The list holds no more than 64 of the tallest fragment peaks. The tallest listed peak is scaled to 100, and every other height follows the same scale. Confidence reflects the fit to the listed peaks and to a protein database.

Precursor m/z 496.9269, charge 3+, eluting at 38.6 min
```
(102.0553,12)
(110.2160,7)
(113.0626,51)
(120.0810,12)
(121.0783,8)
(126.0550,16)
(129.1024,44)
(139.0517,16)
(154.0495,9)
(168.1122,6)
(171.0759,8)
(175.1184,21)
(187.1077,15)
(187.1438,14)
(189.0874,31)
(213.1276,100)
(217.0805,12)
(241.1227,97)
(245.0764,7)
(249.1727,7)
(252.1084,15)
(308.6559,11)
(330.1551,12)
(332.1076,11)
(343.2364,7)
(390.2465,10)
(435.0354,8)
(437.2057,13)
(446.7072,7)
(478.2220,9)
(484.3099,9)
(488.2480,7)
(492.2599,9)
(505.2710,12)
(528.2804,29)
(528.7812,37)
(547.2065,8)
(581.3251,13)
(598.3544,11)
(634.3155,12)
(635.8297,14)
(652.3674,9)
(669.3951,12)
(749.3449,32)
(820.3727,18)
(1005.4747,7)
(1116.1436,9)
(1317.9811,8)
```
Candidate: KELINAADEDSKR, probability 0.99
Chemical formula: C61H105N19O24
Intensity explained: 38%
Bond coverage: 8 of 12
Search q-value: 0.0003
From protein: ATP synthase subunit b, chloroplastic (atpF, Q6YXK2)
Position in protein: 108-120
Organism: Physcomitrium patens
Fragment matches: 102.06 (Imm-E); 175.12 (y1); 241.12 (b2-NH3); 308.66 (y5-H2O²⁺); 332.11 (EDS internal); 343.24 (a3); 390.25 (y3); 437.21 (y8-H2O²⁺); 484.31 (b4); 488.25 (y4-NH3); 505.27 (y4); 581.33 (b5-NH3); 598.35 (b5); 634.32 (y5); 652.37 (b6-NH3); 669.40 (b6); 749.34 (y6); 820.37 (y7); 1005.47 (y9)

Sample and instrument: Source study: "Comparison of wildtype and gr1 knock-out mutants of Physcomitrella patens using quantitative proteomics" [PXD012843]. Sample origin: Physcomitrium patens. The study asks how loss of the plastid/mitochondrial glutathione reductase GR1 affects the moss proteome and redox balance. Wild-type background (redox sensor line) and gr1 knockout protonema were metabolically labelled with 15N and mixed, under low light or after 1 h of high light, with one label swap per light condition. Experimental condition: material: protonema; treatment: high light; time: 1 h; mixed genotypes: wild type background (plastid roGFP2 sensor line) and gr1 knockout. The sample was digested using trypsin. Acquisition: HCD on Q Exactive.